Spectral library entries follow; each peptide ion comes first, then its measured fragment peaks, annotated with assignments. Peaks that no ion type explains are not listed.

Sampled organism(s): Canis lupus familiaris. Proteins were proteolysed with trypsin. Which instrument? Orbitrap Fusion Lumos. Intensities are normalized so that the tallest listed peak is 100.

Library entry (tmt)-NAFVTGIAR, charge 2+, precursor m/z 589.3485
112.087 = 9 imm R-NH3
120.080 = 14 imm F
157.108 = 5 y1-H2O
158.092 = 23 y1-NH3
175.118 = 82 y1
229.129 = 21 y2-NH3
230.170 = 77 cleaved tag
242.149 = 7 internal GIA
246.156 = 20 y2
316.218 = 18 a1
344.213 = 41 b1
387.255 = 12 a2
415.250 = 41 b2
500.286 = 6 y5-NH3
517.309 = 19 y5
534.326 = 14 a3
562.319 = 87 b3
616.377 = 19 y6
633.393 = 8 a4
661.388 = 46 b4
762.436 = 25 b5
801.448 = 14 b6-H2O
819.458 = 100 b6
834.483 = 41 y8
904.543 = 12 a7
932.538 = 21 b7
1003.579 = 10 b8
Certainty: near certain

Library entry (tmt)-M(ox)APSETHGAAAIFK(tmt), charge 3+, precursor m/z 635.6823
110.071 = 69 imm H
195.087 = 14 internal HG
230.170 = 100 cleaved tag
376.276 = 62 y1
448.243 = 17 b2
500.241 = 32 b7++
522.313 = 14 y8++
523.344 = 79 y2
528.753 = 62 b8++
564.271 = 46 b9++
599.790 = 21 b10++
697.372 = 37 b5-CH4SO
707.464 = 44 y4
761.376 = 25 b5
778.502 = 54 y5
798.420 = 42 b6-CH4SO
849.538 = 18 y6
862.417 = 48 b6
906.561 = 66 y7
992.499 = 45 b8-CH4SO
1063.537 = 19 b9-CH4SO
Certainty: near certain